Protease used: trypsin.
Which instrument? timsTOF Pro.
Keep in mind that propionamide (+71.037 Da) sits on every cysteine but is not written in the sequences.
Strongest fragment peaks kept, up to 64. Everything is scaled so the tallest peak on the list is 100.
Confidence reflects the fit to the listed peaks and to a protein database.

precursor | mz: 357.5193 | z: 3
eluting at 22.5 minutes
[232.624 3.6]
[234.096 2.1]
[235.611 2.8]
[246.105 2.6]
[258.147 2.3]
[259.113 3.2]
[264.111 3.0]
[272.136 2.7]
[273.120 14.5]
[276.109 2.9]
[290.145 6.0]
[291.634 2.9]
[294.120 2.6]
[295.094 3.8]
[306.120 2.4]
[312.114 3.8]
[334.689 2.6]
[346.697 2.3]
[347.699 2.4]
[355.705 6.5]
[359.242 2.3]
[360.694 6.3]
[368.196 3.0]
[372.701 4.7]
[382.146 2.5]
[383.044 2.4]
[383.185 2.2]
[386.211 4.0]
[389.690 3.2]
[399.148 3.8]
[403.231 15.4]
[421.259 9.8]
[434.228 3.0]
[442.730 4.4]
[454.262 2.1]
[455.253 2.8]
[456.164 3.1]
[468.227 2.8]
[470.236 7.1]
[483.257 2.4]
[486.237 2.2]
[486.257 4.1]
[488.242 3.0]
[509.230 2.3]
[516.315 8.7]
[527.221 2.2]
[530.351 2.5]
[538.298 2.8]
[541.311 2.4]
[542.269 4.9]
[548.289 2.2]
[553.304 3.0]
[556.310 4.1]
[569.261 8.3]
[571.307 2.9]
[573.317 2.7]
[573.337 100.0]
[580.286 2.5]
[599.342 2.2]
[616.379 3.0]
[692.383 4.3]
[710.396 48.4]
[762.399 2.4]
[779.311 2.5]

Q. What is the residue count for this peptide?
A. Number of residues: 9.

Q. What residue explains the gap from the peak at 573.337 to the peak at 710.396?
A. Observed 137.059, residue mass 137.059, matched to histidine (H).

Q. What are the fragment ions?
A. {"y(2) +DR": 290.145, "y(3) +L": 403.231, "y(4) +L": 516.315, "y(5) +G": 573.337, "y(6) +H": 710.396, "y(6)++": 355.705, "y(7)++ +C": 442.730, "y(8)++ +S": 486.237, "y(2)-H2O": 272.136, "y(2)-NH3": 273.120, "y(5)-NH3": 556.310, "y(6)-H2O": 692.383, "y(6)-H2O++": 346.697, "int(CH)": 312.114, "int(SCH)": 399.148, "int(HGLL)": 421.259, "int(SCHG)": 456.164}

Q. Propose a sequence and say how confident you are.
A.
  VSCHGLLDR (firm, 99%)

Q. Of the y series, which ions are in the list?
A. y2, y3, y4, y5, y6, y7 and y8.